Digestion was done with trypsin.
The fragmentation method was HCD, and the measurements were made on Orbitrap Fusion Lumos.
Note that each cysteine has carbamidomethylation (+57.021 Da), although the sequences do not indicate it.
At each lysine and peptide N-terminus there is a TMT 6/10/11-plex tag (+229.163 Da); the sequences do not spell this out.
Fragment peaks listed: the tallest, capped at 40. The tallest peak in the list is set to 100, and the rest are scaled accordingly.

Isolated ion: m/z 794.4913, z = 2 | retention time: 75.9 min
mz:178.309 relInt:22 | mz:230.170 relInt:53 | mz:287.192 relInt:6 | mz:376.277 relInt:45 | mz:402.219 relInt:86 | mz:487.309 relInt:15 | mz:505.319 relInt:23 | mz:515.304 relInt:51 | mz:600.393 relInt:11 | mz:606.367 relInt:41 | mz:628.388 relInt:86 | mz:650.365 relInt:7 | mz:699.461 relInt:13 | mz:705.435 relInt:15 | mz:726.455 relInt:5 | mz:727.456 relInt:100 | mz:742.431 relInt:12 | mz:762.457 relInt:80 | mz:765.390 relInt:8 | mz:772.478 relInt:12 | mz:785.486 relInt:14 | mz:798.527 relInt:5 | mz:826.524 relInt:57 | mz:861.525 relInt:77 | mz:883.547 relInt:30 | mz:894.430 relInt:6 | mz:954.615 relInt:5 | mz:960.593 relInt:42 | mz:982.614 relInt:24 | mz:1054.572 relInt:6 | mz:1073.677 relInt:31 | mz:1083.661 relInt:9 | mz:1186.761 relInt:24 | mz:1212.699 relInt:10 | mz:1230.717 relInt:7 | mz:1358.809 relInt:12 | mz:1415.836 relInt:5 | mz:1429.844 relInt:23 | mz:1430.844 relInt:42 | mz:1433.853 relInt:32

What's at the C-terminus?
Lysine (K)

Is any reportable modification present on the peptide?
No modifications to list.

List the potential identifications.
GDILVVGVTEK
Confidence in the match: firm, 99%
Other possibilities: none in contention

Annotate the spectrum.
whole tag = 230.170, b1 = 287.192, y1 = 376.277, b2 = 402.219, a3 = 487.309, y2 = 505.319, b3 = 515.304, a4 = 600.393, y3 = 606.367, b4 = 628.388, a5 = 699.461, y4 = 705.435, b5 = 727.456, y5 = 762.457, precursor-H2O++ = 785.486, a6 = 798.527, b6 = 826.524, y6 = 861.525, b7 = 883.547, a8 = 954.615, y7 = 960.593, b8 = 982.614, y8 = 1073.677, b9 = 1083.661, y9 = 1186.761, b10 = 1212.699

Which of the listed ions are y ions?
y1, y2, y3, y4, y5, y6, y7, y8 and y9.